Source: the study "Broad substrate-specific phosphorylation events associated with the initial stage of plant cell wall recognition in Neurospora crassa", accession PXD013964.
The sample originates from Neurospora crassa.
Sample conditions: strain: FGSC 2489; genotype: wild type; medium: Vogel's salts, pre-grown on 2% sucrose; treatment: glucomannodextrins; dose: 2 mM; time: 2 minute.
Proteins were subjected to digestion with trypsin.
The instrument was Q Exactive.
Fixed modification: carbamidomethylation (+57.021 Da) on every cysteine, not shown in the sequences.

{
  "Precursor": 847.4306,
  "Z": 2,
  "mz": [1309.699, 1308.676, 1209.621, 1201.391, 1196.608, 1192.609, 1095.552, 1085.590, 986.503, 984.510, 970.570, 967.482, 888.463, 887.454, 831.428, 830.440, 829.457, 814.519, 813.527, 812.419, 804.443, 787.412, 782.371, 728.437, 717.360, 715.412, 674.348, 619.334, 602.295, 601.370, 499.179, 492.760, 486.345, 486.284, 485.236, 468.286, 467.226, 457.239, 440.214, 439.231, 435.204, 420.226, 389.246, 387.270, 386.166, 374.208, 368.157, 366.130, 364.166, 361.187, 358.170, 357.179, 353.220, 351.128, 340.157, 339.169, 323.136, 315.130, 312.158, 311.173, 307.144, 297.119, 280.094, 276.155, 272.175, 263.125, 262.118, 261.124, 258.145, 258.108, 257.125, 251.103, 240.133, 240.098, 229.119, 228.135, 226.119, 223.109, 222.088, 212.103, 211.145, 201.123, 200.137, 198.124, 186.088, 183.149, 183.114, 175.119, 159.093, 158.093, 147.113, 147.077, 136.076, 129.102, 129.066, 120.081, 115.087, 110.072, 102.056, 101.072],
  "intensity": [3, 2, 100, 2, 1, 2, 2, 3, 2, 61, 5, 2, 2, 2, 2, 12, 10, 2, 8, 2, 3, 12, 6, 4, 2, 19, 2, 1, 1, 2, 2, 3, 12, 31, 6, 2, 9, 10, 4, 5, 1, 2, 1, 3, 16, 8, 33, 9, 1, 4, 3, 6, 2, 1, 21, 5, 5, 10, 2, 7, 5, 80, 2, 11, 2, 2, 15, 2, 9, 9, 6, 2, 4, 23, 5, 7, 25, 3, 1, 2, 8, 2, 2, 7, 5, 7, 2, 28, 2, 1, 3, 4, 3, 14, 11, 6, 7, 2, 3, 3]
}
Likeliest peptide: EQGAVPQPGDNDVLVR, 99%
PTMs: none
Chemical formula: C71H116N22O26
Error: +2.1 ppm
Precursor neutral mass: 1692.847 Da
Residues the ladder does not order: E1-Q2, P6-Q7, L14-V15
Assigned peaks: y11 at 1209.621 | b3-H2O at 297.119 | y9 at 984.510 | b4-H2O at 368.157 | y1 at 175.119 | int(PQ) at 226.119 | b2-H2O at 240.098 | y6 at 715.412 | b4 at 386.166 | y7 at 830.440 | y4 at 486.345 | int(GA) at 129.066 | b3 at 315.130 | a5 at 457.239 | b2 at 258.108 | b5-H2O at 467.226 | int(GAV) at 228.135 | int(PQ-CO) at 198.124 | int(QGA) at 257.125 | b5 at 485.236 | int(QG) at 186.088 | imm Q at 101.072 | y9++ at 492.760 | a1 at 102.056 | a4 at 358.170 | y3 at 387.270 | int(PGDND) at 499.179 | y10-NH3 at 1095.552 | y12 at 1308.676 | y9-NH3 at 967.482 | y5 at 601.370 | y8 at 887.454 | y7-H2O at 812.419 | y11-NH3 at 1192.609 | y1-NH3 at 158.093